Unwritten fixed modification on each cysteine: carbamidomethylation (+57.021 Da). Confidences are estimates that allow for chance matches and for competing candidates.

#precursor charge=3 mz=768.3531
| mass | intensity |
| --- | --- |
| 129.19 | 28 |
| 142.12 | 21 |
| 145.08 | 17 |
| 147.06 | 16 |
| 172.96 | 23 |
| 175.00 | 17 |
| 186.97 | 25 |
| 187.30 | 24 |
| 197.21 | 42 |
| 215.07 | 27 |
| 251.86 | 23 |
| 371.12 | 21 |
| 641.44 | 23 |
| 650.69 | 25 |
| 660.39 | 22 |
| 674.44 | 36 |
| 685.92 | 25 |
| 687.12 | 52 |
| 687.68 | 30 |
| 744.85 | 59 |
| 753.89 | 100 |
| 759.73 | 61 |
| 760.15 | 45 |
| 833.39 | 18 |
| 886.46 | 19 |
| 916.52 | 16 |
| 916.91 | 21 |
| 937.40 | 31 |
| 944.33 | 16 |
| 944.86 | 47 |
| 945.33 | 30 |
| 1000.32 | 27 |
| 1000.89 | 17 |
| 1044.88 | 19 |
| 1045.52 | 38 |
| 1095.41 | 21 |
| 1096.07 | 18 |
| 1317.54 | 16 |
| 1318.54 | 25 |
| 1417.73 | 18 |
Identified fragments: {"147.06": "y(1) +K", "371.12": "y(6) 2+", "1000.32": "y(9) +DGS", "1317.54": "y(11) +W[Oxidation]D", "916.52": "y(17) 2+", "944.86": "y(18) 2+ +G", "1044.88": "y(20) 2+ +AE", "1095.41": "y(21) 2+ +T", "215.07": "b(2) +LT", "197.21": "b(2)-H2O", "186.97": "a(2)", "129.19": "y(1)-H2O or y(2)-H2O 2+", "650.69": "y(11)-NH3 2+ or y(11)-H2O 2+", "1000.89": "y(19)-NH3 2+ or y(19)-H2O 2+"}
Likeliest peptide: LTAEGGETGAVW[Oxidation]DDGSHDDVKK [very weak]
Observed mass: 2302.037 Da

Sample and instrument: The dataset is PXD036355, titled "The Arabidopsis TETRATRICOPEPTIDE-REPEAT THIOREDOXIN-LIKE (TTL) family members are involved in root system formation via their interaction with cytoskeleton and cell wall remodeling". Source species: Arabidopsis thaliana. The sample: material: seedlings (2-week-old); extract: anti-GFP immunoprecipitate. The protease used was trypsin. Measured on Orbitrap Fusion. Low-resolution MS/MS; allow 0.5 m/z on fragment masses.